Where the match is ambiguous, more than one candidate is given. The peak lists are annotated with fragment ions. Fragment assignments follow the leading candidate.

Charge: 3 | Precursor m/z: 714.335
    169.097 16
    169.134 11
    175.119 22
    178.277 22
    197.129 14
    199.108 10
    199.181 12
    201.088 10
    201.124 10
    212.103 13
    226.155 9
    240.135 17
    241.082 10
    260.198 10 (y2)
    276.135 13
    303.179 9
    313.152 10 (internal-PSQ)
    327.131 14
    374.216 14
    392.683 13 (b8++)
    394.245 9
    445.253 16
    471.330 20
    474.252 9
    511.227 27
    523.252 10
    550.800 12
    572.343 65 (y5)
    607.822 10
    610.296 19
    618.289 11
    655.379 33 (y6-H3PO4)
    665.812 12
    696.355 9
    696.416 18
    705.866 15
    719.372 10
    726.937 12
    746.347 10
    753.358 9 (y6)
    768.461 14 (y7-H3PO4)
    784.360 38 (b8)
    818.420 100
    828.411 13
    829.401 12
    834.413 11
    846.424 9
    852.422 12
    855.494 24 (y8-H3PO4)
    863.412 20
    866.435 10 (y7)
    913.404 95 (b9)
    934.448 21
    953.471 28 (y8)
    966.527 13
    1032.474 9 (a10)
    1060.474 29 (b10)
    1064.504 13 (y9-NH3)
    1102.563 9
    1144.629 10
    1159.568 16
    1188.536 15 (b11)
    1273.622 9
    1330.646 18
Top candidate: SRGEGPEAEFQSLT(ph)PSQIK (0.98)
Formula: C88H142N25O35P | Calculated monoisotopic mass: 2139.9838 Da | Precursor neutral mass: 2139.983 Da | Order not shown by the fragments: S1-A8, P15-Q17, I18-K19

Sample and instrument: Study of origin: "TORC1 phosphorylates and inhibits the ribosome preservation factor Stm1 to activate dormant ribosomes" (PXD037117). Organisms in this study: Saccharomyces cerevisiae and Homo sapiens. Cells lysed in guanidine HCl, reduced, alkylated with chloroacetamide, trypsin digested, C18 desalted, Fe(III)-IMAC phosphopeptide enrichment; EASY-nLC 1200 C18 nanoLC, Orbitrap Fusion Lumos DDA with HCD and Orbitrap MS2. The sample: extract: phosphopeptides (Fe(III)-IMAC enrichment). Measured on Orbitrap Fusion Lumos.